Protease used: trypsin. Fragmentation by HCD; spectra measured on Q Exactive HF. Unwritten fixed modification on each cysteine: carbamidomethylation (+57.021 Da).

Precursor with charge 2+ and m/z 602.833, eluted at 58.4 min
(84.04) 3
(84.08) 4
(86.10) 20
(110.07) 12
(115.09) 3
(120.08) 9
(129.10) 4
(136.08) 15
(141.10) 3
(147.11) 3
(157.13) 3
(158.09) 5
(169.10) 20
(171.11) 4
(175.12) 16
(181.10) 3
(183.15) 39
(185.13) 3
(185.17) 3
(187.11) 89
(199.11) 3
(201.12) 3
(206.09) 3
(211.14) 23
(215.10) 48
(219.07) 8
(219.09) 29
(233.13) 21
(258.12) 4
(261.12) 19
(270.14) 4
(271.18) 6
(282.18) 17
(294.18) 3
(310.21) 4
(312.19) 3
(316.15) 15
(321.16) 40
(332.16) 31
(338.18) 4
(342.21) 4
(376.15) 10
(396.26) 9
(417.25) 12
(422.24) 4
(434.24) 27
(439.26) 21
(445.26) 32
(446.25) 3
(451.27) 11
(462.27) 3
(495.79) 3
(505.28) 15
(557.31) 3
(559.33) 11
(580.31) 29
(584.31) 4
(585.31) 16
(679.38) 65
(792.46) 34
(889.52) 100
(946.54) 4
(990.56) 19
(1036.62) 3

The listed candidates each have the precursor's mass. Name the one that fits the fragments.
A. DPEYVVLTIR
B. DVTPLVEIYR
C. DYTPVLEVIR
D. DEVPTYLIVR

Select B (DVTPLVEIYR).

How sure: secure
Explained peaks:
* 889.52 = y7
* 187.11 = a2
* 679.38 = y5
* 215.10 = b2
* 321.16 = y2-NH3
* 183.15 = internal-PL-CO
* 792.46 = y6
* 445.26 = y7^2
* 580.31 = y4
* 434.24 = y3-NH3
* 211.14 = internal-PL
* 86.10 = immonium L/I
* 990.56 = y8
* 175.12 = y1
* 316.15 = b3
* 136.08 = immonium Y
* 451.27 = y3
* 158.09 = y1-NH3
* 171.11 = internal-TP-CO
* 338.18 = y2
* 310.21 = internal-PLV
* 495.79 = y8^2
* 201.12 = internal-VT
* 312.19 = internal-TPL
* 181.10 = internal-TP-H2O
* 294.18 = internal-TPL-H2O
* 84.04 = immonium E-H2O
* 199.11 = internal-TP